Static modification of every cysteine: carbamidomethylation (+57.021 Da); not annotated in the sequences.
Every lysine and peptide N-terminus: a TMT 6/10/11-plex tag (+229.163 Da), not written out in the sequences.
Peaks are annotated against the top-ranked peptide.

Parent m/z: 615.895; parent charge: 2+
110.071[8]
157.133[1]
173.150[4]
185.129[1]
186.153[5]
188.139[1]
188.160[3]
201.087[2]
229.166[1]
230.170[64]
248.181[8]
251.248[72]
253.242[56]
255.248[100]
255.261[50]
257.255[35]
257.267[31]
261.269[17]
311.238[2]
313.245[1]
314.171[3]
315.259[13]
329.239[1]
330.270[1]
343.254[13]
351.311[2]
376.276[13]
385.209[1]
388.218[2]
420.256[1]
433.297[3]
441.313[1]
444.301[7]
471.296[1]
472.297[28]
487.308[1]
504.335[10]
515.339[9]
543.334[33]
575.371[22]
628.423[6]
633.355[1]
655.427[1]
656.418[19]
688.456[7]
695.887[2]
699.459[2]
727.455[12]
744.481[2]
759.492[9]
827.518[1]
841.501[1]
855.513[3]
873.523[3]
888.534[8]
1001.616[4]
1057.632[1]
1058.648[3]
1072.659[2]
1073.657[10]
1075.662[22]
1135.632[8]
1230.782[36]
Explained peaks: whole tag = 230.170, internal EAI = 314.171, a1 = 315.259, b1 = 343.254, y1 = 376.276, internal EAIA = 385.209, a2 = 444.301, b2 = 472.297, y2-17 = 487.308, y2 = 504.335, a3 = 515.339, b3 = 543.334, y3 = 575.371, a4 = 628.423, b4 = 656.418, y4 = 688.456, a5 = 699.459, b5 = 727.455, y5 = 759.492, a6 = 827.518, b6 = 855.513, y6 = 888.534, precursor = 1230.782
Candidate: LEAIAQK 0.99
Cleavages seen: 6 of 6
Taxon: Cyprinodon variegatus
Neutral mass: 1229.775 Da
Order not fixed by the main ion series: none

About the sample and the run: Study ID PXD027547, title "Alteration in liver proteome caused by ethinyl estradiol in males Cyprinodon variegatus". The sample material stems from Cyprinodon variegatus. Recorded for this sample: run type: fraction series; material: liver; sex: male; TMT mix: 5 ethinyl estradiol 100 ng/L pools and 5 solvent control (DMSO) pools; time: 7 days exposure. The proteins underwent trypsin digestion. The spectra were recorded on LTQ Orbitrap Elite.